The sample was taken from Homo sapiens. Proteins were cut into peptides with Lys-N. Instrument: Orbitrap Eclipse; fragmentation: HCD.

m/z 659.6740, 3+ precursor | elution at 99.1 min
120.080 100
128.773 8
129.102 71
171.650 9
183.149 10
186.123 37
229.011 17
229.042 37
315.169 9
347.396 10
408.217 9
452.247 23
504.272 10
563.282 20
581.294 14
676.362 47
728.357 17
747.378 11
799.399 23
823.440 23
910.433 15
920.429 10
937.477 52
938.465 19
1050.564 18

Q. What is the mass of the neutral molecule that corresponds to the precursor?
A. Evaluating 3 × (m/z − 1.00728) gives 1976.000 Da.

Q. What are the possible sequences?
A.
#1 KFLDTAFNLQAFEGKTF, confident, 99%

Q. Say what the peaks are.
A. Imm-F = 120.08, b3-H2O 2+ = 186.12, int(EGK) = 315.17, y4 = 452.25, b4 = 504.27, y5-H2O = 563.28, y5 = 581.29, b6 = 676.36, y6 = 728.36, y7 = 799.40, b7 = 823.44, y8-NH3 = 910.43, b8 = 937.48, b9 = 1050.56

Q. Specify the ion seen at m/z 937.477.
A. The ion observed at m/z 937.477 is b8. It represents the first 8 residues (KFLDTAFN), charge 1+.

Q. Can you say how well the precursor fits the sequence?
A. Theoretical m/z = 659.6754, thus error = -2.1 ppm.